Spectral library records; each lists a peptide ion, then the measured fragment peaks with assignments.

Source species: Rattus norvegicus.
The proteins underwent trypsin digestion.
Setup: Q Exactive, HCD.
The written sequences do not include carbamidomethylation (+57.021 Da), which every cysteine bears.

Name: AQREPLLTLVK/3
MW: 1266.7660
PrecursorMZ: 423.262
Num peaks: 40
143.118 8
147.113 43 y1
158.093 15
173.129 23
175.119 100
187.144 15
197.129 7
199.181 32
201.124 9
215.139 20
221.129 35
227.175 12
246.181 17 y2
249.123 24
258.145 9
260.197 7
276.157 7
288.204 7
305.161 8
310.213 15
315.133 20
322.185 7
334.198 9
344.172 12
352.199 8
359.266 10 y3
379.209 38
388.199 7
406.208 17
460.314 21 y4
485.245 21 b4
501.340 8
502.327 7
505.280 9
573.394 18 y5
582.298 8 b5
617.362 16
618.366 25
667.389 9 a6
695.381 17 b6
Chance of being right: 99%

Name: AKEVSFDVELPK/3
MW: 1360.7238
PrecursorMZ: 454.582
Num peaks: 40
141.102 5
147.113 28 y1
157.060 7
169.097 11 int VS-H2O
175.119 12
183.149 5 int LP-CO
187.109 14 int VS
197.128 5
199.181 6
200.140 11 b2
201.124 7 int EV-CO
203.067 6
207.113 9 int SF-CO
211.144 6 int LP
212.568 5
215.103 8 int DV
215.140 6
226.154 13 y2-H2O
229.119 7 int EV
235.108 6 int SF
244.166 100 y2
263.103 5 int FD
282.181 5
288.202 8
300.812 5
326.172 6
329.184 8 b3
344.146 11 int DVE
350.138 7
357.251 14 y3
379.234 7
428.249 6 b4
468.280 8 y4-H2O
486.292 21 y4
515.283 12 b5
585.361 15 y5
592.344 8
700.388 21 y6
705.427 5
777.375 10 b7
Chance of being right: 99%

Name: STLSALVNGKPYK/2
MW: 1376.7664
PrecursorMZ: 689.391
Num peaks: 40
143.082 22
147.113 33 y1
161.092 34 a2
171.076 27 b2-H2O
173.129 18 int LS-CO
175.119 28
183.150 11
186.125 11 int GK
189.087 58 b2
201.123 21 int LS
230.115 14
233.130 16 int PY-CO
254.151 24 int LSA-H2O
261.123 21 int PY
272.160 26 int LSA
283.140 20
284.161 82 b3-H2O
300.166 25 int NGK
302.171 19 b3
310.178 18 y2
311.137 15
329.147 14
357.250 30
371.194 18 b4-H2O
389.202 24 b4
407.229 91 y3
424.218 32
442.228 34 b5-H2O
460.241 19 b5
573.325 14 b6
592.343 27 y5
595.353 12 y11(2+)
671.381 12
672.383 14 b7
706.390 74 y6
805.456 95 y7
918.540 84 y8
989.574 54 y9
1076.612 100 y10
1189.690 26 y11
Chance of being right: 99%

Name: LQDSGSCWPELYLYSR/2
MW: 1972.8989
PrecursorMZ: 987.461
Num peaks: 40
147.113 24
175.119 46 y1
186.088 17
199.181 13
212.279 20
216.100 17
225.124 16 b2-NH3
227.177 14
235.118 14
242.150 31 b2
244.094 18 int QD
261.160 12
262.152 16 y2
300.783 20
300.821 23
315.167 15
357.178 13 b3
425.212 18 y3
446.272 30
586.318 78
701.358 26 y5
891.427 27
913.512 21
966.446 25
978.463 50
1040.535 100 y8
1065.513 26
1076.576 18
1091.544 32
1162.580 42
1178.580 22
1199.533 14
1226.605 28 y9
1247.689 17
1309.638 18
1312.593 14
1386.646 18 y10
1530.695 23 y12
1618.748 20
1732.754 33 y14
Chance of being right: 99%

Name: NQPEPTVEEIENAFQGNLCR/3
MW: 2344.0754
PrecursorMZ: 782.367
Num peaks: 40
147.113 14
175.119 22 y1
199.108 20 int PT
199.181 32
201.124 13 int TV
209.055 19
212.103 24
226.082 51 b2-NH3
227.103 37 int PE
227.176 15
243.109 72 b2
244.094 16 int EN
248.161 15
259.092 17 int EE
272.174 16
308.160 23
325.188 41
335.150 26 y2
448.234 17 y3
469.204 15 b4
556.267 16
567.386 32
590.316 36
619.297 100 y5
730.325 17 y6-NH3
741.446 19
747.353 74 y6
766.365 20 b7
776.414 19
798.376 15
894.424 100 y7
954.561 29
965.459 38 y8
1024.458 36 b9
1053.622 35
1079.502 52 y9
1208.541 38 y10
1209.557 49
1239.708 32
1321.614 13 y11
Chance of being right: 99%

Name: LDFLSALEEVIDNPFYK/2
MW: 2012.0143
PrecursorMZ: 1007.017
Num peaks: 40
201.124 17 a2
229.118 56 b2
233.165 24 int FL-CO
235.108 11 int DF-CO
245.129 11 int PF
254.150 14 int LSA-H2O
261.159 16 int FL
263.102 18 int DF
272.161 13 int LSA
310.176 29 y2
330.182 14
348.191 18 a3
369.176 28
376.186 98 b3
387.188 10
401.213 12
408.190 10 int PFY
445.207 16
457.240 10 y3
461.274 14 a4
482.261 10
489.271 11 b4
516.244 40
534.254 14
554.297 100 y4
611.308 10
629.324 27 b6-H2O
647.340 27 b6
651.310 10 y5-NH3
668.339 59 y5
760.421 9 b7
783.367 53 y6
896.449 54 y7
995.519 38 y8
1124.563 52 y9
1235.595 11 y10-H2O
1253.603 80 y10
1366.687 67 y11
1437.726 39 y12
1524.759 66 y13
Chance of being right: 99%